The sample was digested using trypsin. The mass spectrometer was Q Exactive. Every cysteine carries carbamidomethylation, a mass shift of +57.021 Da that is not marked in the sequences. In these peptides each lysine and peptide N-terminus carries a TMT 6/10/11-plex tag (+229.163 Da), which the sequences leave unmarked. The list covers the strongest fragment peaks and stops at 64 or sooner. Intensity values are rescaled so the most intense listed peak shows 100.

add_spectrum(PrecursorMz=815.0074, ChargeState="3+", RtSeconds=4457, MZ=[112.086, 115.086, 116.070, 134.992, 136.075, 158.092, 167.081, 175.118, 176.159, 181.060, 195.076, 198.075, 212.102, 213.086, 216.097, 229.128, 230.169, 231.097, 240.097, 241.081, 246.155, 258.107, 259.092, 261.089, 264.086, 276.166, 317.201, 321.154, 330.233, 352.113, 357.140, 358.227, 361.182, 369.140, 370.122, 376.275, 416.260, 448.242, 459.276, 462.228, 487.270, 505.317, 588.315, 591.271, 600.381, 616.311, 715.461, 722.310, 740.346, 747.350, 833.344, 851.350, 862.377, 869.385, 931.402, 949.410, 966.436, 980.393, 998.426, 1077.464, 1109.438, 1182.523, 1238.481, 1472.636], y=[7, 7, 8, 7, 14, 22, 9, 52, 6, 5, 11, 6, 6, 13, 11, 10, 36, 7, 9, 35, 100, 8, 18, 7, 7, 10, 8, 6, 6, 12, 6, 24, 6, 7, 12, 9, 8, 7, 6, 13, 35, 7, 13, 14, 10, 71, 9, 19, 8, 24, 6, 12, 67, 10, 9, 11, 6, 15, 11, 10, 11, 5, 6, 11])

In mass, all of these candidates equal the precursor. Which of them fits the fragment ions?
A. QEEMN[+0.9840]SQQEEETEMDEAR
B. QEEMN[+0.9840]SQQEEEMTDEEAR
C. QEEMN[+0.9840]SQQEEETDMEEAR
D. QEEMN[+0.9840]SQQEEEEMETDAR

QEEMN[+0.9840]SQQEEEEMETDAR, labeled D. Series b and y, matched ions: 13 for A, 13 for B, 13 for C and 17 for D.

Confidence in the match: 99%
Fragment matches:
m/z 112.086: immonium R-NH3
m/z 158.092: y1-NH3
m/z 175.118: y1
m/z 213.086: internal ET-H2O
m/z 216.097: internal SQ
m/z 229.128: y2-NH3
m/z 230.169: intact tag
m/z 231.097: internal ET
m/z 240.097: internal QE-H2O
m/z 241.081: internal EE-H2O
m/z 246.155: y2
m/z 258.107: internal QE
m/z 259.092: internal EE
m/z 261.089: internal EM
m/z 330.233: a1
m/z 358.227: b1
m/z 361.182: y3
m/z 459.276: a2
m/z 462.228: y4
m/z 487.270: b2
m/z 588.315: a3
m/z 591.271: y5
m/z 616.311: b3
m/z 722.310: y6
m/z 747.350: b4
m/z 833.344: y7-H2O
m/z 851.350: y7
m/z 862.377: b5
m/z 931.402: b6-H2O
m/z 949.410: b6
m/z 980.393: y8
m/z 1077.464: b7
m/z 1109.438: y9
m/z 1238.481: y10